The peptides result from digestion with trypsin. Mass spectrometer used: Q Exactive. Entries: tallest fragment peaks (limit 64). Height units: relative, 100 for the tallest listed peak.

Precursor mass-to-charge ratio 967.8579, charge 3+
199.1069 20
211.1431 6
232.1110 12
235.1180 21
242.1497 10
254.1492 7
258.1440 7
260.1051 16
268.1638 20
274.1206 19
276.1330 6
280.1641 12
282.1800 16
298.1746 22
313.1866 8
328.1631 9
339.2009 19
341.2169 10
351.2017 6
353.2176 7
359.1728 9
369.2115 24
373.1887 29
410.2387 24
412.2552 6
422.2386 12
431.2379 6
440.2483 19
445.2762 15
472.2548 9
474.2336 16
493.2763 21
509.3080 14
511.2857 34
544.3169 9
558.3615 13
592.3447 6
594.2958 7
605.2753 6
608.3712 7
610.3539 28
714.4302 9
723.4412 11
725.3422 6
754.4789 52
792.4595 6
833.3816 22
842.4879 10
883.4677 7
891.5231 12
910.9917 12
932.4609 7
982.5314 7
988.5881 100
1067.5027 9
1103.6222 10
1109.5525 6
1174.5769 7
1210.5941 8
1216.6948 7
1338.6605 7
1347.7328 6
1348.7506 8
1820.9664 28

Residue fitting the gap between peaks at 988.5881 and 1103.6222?
The observed gap, 115.0341, agrees with the residue mass of aspartate (D), 115.0269.

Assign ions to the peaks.
445.2762,y4
558.3615,y5 +I
754.4789,y7 +PV
988.5881,y9 +PH
1103.6222,y10 +D
1216.6948,y11 +L
1347.7328,y12 +M
1820.9664,y16
910.9917,y16^2
199.1069,b2 +TP
298.1746,b3 +V
369.2115,b4 +A
440.2483,b5 +A
511.2857,b6 +A
610.3539,b7 +V
723.4412,b8 +L
883.4677,b9 +C[Carbamidomethyl]
982.5314,b10 +V
258.1440,y2-NH3
280.1641,b3-H2O
351.2017,b4-H2O
422.2386,b5-H2O
493.2763,b6-H2O
592.3447,b7-H2O
341.2169,a4
412.2552,a5
232.1110,internal C[Carbamidomethyl]V-CO
235.1180,internal PH
242.1497,internal LQ
260.1051,internal C[Carbamidomethyl]V
268.1638,internal PVA
274.1206,internal LC[Carbamidomethyl]
276.1330,internal FQ
313.1866,internal VAAA
339.2009,internal PVAA
359.1728,internal C[Carbamidomethyl]VV
373.1887,internal VLC[Carbamidomethyl]
410.2387,internal PVAAA
431.2379,internal PHPV
472.2548,internal VLC[Carbamidomethyl]V
474.2336,internal PTFQ
509.3080,internal PVAAAV
605.2753,internal PTFQM
608.3712,internal PVIGLQ

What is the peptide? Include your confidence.
TPVAAAVLC[Carbamidomethyl]VVPTFQMLDPHPVIGLQK (high)

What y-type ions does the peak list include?
y4, y5, y7, y9, y10, y11, y12 and y16.

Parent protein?
Putative Universal stress protein (NITMOv2_3935, A0A0K2GH84), residues 175 to 201.